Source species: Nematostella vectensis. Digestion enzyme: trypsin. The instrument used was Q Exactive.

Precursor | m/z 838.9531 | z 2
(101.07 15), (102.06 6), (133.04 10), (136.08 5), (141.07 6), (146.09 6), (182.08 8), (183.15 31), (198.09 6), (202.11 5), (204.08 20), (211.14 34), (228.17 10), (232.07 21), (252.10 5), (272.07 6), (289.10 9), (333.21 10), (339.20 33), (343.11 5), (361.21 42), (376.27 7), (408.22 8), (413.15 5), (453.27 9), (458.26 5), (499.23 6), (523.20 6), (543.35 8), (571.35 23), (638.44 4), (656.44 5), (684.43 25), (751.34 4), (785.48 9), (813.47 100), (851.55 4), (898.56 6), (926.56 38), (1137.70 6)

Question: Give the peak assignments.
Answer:
* 182.08 = y1 +Y
* 413.15 = y3 +C[Carbamidomethyl]A
* 751.34 = y6 +PLQ
* 361.21 = b1 +[TMT6plex]-M
* 458.26 = b2 +P
* 571.35 = b3 +I
* 684.43 = b4 +I
* 813.47 = b5 +E
* 926.56 = b6 +I
* 523.20 = y4-H2O
* 333.21 = a1
* 543.35 = a3
* 656.44 = a4
* 785.48 = a5
* 898.56 = a6
* 183.15 = internal-PI-CO
* 204.08 = internal-C[Carbamidomethyl]A-CO
* 211.14 = internal-PI
* 232.07 = internal-C[Carbamidomethyl]A
* 289.10 = internal-QC[Carbamidomethyl]
* 339.20 = internal-PLQ
* 453.27 = internal-PIIE
* 499.23 = internal-PLQC[Carbamidomethyl]
* 101.07 = imm Q
* 102.06 = imm E
* 133.04 = imm C(cam)
* 136.08 = imm Y

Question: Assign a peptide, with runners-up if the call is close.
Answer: [TMT6plex]-MPIIEIPLQC[Carbamidomethyl]AY [confident]

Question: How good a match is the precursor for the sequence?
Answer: Theoretical m/z 838.9513; mass error +2.2 ppm.